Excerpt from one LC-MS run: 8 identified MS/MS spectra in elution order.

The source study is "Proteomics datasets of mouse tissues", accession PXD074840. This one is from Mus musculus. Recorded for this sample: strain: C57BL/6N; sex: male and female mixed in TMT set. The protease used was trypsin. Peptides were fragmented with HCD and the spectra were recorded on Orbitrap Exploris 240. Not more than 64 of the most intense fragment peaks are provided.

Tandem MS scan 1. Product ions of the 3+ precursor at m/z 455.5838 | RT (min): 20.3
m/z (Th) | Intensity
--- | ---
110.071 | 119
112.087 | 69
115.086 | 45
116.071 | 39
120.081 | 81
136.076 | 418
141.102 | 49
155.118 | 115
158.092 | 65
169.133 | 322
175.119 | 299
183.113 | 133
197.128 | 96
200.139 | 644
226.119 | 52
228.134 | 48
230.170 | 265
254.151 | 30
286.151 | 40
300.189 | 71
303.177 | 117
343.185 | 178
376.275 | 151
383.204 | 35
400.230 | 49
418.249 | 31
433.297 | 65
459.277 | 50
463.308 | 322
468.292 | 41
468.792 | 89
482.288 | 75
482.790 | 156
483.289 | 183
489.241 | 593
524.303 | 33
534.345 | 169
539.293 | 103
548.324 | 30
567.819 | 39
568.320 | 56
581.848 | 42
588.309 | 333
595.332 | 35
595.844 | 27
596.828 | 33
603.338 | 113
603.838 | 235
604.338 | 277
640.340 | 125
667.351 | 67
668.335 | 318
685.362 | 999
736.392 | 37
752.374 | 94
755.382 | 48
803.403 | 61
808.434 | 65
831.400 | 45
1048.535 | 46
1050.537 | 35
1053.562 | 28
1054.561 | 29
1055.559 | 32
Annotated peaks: y1 = 376.275; y2 = 463.308; y3 = 534.345; b5 = 539.293; b6 = 668.335; b7 = 831.400; y5-H2O = 808.434; a6 = 640.340; a7 = 803.403; Imm-R-NH3 = 112.087; Imm-Y = 136.076; tag ion = 230.170
Suggested sequence: RPVGEEYASK[TMT6plex] 0.99

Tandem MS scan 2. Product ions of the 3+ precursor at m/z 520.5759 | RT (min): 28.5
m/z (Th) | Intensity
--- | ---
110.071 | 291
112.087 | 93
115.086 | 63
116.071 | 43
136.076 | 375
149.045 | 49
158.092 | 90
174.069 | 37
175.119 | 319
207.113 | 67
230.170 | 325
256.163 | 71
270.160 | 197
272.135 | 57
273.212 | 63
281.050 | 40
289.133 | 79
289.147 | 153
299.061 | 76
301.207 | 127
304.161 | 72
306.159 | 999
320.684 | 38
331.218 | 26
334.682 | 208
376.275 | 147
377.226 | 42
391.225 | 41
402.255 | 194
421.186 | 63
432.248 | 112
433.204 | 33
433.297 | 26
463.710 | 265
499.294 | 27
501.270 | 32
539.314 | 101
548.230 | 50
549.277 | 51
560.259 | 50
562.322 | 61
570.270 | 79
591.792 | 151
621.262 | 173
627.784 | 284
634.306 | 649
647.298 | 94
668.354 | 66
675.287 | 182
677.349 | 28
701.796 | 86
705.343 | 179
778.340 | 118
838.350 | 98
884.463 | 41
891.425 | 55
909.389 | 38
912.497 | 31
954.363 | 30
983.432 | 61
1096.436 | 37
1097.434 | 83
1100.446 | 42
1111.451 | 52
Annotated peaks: y1 = 175.119; y2 = 306.159; y3 = 421.186; y4++ = 289.147; y7++ = 463.710; b1 = 301.207; b2 = 432.248; b4 = 634.306; b5 = 705.343; b7 = 983.432; b8++ = 570.270; b9++ = 627.784; y1-NH3 = 158.092; y2-NH3 = 289.133; y4-NH3 = 560.259; y5-NH3 = 675.287; y6-NH3 = 838.350; y7-NH3 = 909.389; y9-NH3 = 1111.451; b3-H2O = 501.270; a1 = 273.212; a5 = 677.349; int DR = 272.135; Imm-R-NH3 = 112.087; Imm-Y = 136.076; tag ion = 230.170
Suggested sequence: [TMT6plex]-AMSDAYDRDMR 0.99

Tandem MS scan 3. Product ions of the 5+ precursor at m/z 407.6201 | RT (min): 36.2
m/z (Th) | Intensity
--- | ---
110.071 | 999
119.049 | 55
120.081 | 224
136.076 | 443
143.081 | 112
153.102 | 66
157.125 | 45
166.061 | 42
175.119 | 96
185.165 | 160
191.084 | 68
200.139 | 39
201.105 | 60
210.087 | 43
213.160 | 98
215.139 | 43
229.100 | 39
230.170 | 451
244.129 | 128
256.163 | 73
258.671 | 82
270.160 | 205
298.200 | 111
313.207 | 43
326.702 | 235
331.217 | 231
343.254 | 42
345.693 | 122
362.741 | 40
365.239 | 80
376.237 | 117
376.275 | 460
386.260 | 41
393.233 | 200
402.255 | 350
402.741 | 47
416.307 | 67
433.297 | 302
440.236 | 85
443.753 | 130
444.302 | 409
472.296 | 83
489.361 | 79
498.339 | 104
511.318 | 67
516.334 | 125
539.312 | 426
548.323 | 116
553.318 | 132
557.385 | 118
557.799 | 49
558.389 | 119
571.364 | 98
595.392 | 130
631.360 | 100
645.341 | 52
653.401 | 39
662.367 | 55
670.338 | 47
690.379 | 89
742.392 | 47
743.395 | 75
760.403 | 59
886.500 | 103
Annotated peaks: y1 = 175.119; y3 = 440.236; y4 = 553.318; y5 = 690.379; y5++ = 345.693; y7 = 886.500; y7++ = 443.753; y9++ = 557.799; b1 = 393.233; b3 = 670.338; a1 = 365.239; Imm-H = 110.071; Imm-Y = 136.076; tag ion = 230.170
Suggested sequence: [TMT6plex]-YYNIHPMPVHLHQR 0.85

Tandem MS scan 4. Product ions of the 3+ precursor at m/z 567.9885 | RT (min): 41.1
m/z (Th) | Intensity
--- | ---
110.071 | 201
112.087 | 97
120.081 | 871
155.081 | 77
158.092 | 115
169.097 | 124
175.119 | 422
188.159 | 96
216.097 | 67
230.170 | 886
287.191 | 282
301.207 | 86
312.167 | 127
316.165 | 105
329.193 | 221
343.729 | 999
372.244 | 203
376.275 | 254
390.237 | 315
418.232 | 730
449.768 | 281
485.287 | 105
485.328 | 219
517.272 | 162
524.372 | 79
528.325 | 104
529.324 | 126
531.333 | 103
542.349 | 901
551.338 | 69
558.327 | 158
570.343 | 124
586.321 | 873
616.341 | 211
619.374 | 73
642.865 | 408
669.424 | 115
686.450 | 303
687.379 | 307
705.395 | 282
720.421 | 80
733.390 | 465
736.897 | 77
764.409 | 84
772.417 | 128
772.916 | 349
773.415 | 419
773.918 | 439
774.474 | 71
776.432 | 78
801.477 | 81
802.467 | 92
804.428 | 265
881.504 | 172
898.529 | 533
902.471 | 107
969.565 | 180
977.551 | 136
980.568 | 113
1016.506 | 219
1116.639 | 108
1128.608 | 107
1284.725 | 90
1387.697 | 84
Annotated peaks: y1 = 175.119; y3 = 329.193; y4 = 686.450; y4++ = 343.729; y5 = 801.477; y6 = 898.529; y6++ = 449.768; y7 = 969.565; y7++ = 485.287; y8 = 1116.639; y10 = 1284.725; y10++ = 642.865; b1 = 287.191; b2 = 418.232; b4 = 586.321; b5 = 733.390; b6 = 804.428; b8 = 1016.506; b9++ = 687.379; y1-NH3 = 158.092; y3-NH3 = 312.167; y4-NH3 = 669.424; y6-NH3 = 881.504; a2 = 390.237; a4 = 558.327; a5 = 705.395; a6 = 776.432; int PG = 155.081; int PA = 169.097; int PAF = 316.165; int PDK[TMT6plex] = 570.343; Imm-R-NH3 = 112.087; Imm-F = 120.081; tag ion = 230.170
Suggested sequence: [TMT6plex]-GMPAFAPDK[TMT6plex]PGR 0.99

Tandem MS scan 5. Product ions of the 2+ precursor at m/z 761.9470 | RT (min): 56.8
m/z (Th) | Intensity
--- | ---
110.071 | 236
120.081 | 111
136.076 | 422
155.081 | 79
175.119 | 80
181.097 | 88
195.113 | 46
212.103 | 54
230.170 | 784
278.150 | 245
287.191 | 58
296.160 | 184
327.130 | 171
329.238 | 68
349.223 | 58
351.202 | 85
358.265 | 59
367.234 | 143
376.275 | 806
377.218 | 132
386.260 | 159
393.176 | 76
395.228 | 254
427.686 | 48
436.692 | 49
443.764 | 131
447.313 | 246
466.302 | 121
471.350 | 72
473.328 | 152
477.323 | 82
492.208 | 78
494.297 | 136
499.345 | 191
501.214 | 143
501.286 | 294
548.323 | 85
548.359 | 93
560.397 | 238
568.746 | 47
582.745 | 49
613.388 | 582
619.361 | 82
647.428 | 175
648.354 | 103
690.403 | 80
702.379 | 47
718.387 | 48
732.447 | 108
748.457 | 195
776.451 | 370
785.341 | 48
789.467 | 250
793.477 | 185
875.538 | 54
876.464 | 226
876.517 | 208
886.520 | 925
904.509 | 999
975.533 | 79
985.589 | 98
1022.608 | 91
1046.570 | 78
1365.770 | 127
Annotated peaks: y1 = 376.275; y2 = 477.323; y3 = 548.359; y4 = 647.428; y6 = 875.538; y7 = 1022.608; b1 = 287.191; b2 = 386.260; b3 = 501.286; b4 = 648.354; b6 = 876.464; b7 = 975.533; b8 = 1046.570; a2 = 358.265; Imm-F = 120.081; tag ion = 230.170
Suggested sequence: [TMT6plex]-GVDFIDVATK[TMT6plex] 0.99

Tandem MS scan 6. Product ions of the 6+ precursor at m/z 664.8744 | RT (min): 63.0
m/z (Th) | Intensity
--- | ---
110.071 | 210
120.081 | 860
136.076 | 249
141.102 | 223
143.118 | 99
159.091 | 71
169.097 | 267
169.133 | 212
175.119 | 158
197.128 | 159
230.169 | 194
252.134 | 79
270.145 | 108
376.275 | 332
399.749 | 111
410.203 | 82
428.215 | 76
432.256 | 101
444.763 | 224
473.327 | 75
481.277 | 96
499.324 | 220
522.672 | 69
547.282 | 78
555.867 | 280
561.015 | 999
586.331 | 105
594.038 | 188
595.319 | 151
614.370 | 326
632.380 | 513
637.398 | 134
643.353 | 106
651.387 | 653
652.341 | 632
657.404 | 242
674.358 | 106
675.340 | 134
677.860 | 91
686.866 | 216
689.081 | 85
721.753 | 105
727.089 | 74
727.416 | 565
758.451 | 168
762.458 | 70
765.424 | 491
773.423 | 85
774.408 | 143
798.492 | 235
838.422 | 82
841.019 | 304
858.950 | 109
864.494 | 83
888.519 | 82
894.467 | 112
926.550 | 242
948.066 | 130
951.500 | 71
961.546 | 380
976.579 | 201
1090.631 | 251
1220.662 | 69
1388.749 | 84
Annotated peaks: y1 = 175.119; y5 = 595.319; y6 = 652.341; y7 = 765.424; y8 = 864.494; y9 = 961.546; y9++ = 481.277; y12 = 1220.662; y14 = 1388.749; b9+++ = 522.672; b10++ = 841.019; b10+++ = 561.015; b11+++ = 594.038; b12++ = 948.066; b12+++ = 632.380; b13++ = 976.579; b13+++ = 651.387; b14+++ = 689.081; b15++ = 1090.631; y18-NH3++ = 894.467; int PA-CO = 141.102; int PA = 169.097; int PV-CO = 169.133; int PV = 197.128; int TPA-H2O = 252.134; int TPA = 270.145; int PATGT = 428.215; Imm-H = 110.071; Imm-F = 120.081; Imm-Y = 136.076; tag ion = 230.169
Suggested sequence: [TMT6plex]-KK[TMT6plex]RPIHLSFDVDGLDPAFTPATGTPVLGGLSYR 0.85

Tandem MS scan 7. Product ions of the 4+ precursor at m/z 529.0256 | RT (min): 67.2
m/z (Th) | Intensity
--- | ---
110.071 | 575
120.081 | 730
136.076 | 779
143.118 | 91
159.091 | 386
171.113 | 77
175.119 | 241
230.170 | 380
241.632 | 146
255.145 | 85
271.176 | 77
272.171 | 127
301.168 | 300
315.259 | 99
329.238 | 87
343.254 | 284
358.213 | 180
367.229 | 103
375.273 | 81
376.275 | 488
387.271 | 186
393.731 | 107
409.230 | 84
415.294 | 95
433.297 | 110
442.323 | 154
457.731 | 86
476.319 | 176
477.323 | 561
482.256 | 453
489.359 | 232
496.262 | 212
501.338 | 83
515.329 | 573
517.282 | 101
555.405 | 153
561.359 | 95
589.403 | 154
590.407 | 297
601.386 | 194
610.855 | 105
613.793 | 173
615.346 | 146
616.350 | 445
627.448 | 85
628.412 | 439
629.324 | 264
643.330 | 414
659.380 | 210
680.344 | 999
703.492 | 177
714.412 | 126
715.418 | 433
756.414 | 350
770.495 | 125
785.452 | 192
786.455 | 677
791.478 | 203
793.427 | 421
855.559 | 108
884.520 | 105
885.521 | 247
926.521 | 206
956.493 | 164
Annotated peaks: y1 = 175.119; y2 = 272.171; y3 = 409.230; y4 = 496.262; y5 = 643.330; y6 = 756.414; y8 = 926.521; b1 = 367.229; b2 = 482.256; b2++ = 241.632; b3 = 629.324; b6++ = 457.731; y2-NH3 = 255.145; b9-H2O++ = 613.793; Imm-H = 110.071; Imm-F = 120.081; Imm-W = 159.091; tag ion = 230.170
Suggested sequence: [TMT6plex]-HDFLGDSWGILFSHPR 0.99

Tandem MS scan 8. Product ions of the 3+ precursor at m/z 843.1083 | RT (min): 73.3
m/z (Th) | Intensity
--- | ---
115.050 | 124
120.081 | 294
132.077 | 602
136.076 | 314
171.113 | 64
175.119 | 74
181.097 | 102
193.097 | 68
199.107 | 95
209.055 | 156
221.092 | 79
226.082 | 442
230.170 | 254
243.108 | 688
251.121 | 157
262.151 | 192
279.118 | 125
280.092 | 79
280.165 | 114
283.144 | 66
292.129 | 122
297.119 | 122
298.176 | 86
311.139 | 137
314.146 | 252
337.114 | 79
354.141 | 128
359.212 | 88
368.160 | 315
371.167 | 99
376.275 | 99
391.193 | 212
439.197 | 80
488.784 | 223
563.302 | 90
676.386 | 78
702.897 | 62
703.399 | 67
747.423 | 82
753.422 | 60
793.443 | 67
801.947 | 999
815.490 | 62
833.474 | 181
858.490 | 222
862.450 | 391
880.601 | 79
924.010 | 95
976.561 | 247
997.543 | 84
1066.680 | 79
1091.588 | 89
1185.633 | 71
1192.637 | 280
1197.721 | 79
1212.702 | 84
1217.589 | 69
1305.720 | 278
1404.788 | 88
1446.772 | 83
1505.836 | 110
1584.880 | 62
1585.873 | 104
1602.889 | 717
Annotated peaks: y1 = 175.119; y2 = 262.151; y3 = 391.193; y6 = 976.561; y6++ = 488.784; y7 = 1091.588; y8 = 1192.637; y9 = 1305.720; y10 = 1404.788; y10++ = 702.897; y11 = 1505.836; y11++ = 753.422; y12 = 1602.889; y12++ = 801.947; y13++ = 858.490; y14++ = 924.010; y15++ = 997.543; b2 = 243.108; b3 = 314.146; b4 = 371.167; y12-H2O = 1584.880; y12-NH3 = 1585.873; b2-NH3 = 226.082; b3-NH3 = 297.119; b4-NH3 = 354.141; int PT-CO = 171.113; int PT-H2O = 181.097; int GY-CO = 193.097; int PT = 199.107; int GY = 221.092; int FM-CO = 251.121; int FM = 279.118; int PTV-H2O = 280.165; int YF-CO = 283.144; int AGY = 292.129; int PTV = 298.176; int YF = 311.139; int GYF = 368.160; int AGYF = 439.197; Imm-F = 120.081; Imm-Y = 136.076; tag ion = 230.170; y10++ isotope = 703.399
Suggested sequence: NQAGYFMLPTVITDIK[TMT6plex]DESR 0.99